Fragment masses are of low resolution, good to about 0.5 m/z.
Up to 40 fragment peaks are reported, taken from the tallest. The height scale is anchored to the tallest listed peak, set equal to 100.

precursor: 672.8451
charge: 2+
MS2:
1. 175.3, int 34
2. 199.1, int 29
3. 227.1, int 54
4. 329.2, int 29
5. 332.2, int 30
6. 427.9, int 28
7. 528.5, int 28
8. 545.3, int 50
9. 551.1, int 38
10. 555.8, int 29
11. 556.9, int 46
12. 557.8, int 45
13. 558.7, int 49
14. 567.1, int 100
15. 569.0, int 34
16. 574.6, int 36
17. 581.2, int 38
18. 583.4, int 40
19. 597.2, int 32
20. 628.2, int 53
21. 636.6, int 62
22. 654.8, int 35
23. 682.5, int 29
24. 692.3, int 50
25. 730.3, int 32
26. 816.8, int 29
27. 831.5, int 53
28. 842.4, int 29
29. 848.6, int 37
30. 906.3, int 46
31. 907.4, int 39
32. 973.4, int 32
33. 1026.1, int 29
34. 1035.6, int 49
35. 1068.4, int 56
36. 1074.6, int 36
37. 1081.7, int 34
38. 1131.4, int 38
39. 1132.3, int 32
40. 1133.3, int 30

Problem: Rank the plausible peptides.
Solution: VLPETLM(ox)TDGPR
Reliability: almost certain

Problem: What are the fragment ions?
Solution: 175.3 [y1]; 329.2 [y3]; 545.3 [y5]; 692.3 [y6]; 906.3 [y8]; 1035.6 [y9]; 567.1 [y10 2+]

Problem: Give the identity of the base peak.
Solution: The peak at m/z 567.1 is the ion y10 2+, which here means the last 10 residues (PETLMTDGPR), charge 2+.

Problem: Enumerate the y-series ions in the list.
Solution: y1, y3, y5, y6, y8, y9 and y10.

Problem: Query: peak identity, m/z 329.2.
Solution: You are looking at y3 at m/z 329.2, which corresponds to the last 3 residues (GPR), charge 1+.